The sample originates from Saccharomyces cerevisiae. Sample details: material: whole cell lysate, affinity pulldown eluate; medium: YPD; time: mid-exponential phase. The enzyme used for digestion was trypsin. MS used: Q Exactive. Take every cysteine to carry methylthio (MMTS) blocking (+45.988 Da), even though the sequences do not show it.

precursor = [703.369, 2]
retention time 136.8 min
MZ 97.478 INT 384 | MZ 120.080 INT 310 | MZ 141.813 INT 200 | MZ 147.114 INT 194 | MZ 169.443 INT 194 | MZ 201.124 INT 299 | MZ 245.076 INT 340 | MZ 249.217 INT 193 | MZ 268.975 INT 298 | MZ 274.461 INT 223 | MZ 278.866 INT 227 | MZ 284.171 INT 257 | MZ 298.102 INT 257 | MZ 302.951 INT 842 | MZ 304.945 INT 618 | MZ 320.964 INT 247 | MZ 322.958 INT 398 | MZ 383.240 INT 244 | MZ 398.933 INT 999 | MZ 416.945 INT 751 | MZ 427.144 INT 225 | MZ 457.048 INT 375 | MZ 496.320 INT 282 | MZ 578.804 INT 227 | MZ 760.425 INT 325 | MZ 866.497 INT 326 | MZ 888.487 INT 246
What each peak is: 147.114 y1; 284.171 y2; 298.102 b3; 383.240 y3; 427.144 b4; 496.320 y4; 866.497 y7
Potential peptides: {"[Gln->pyro-Glu]-QADEIEQILVHK": 0.99}
Modified residues: cyclisation to pyroglutamate on the N-terminus | Matched intensity: 19% | Bond coverage: 7 of 11 | Protein: Actin-related protein 2/3 complex subunit 4 (ARC19, P33204) | Species: Saccharomyces cerevisiae | Order not fixed by the main ion series: Q1-D3, E6-I8